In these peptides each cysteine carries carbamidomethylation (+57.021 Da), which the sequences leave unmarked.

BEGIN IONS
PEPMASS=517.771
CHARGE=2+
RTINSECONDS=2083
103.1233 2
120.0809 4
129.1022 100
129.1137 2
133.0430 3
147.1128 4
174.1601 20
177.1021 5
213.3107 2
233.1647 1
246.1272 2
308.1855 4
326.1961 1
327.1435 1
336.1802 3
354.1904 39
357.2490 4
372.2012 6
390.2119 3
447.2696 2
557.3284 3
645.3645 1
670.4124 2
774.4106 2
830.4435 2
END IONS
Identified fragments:
147.1128,y1
357.2490,y3
557.3284,y5
670.4124,y6
830.4435,y7
129.1022,y1-H2O
177.1021,a2
120.0809,immonium F
133.0430,immonium C(cam)
Match: GFCIAEPLK (90%)
Chemical formula: C47H75N11O13S; Calculated mass: 1033.5267 Da; Matched intensity: 58%

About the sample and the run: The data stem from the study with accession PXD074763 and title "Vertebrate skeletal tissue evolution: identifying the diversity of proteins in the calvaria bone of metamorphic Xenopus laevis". The sample material stems from Xenopus laevis. Experimental condition: material: calvaria bone (frontoparietal); time: stage NF60 (metamorphic tadpole). Digestion enzyme: trypsin. Acquired on Q Exactive HF-X with HCD.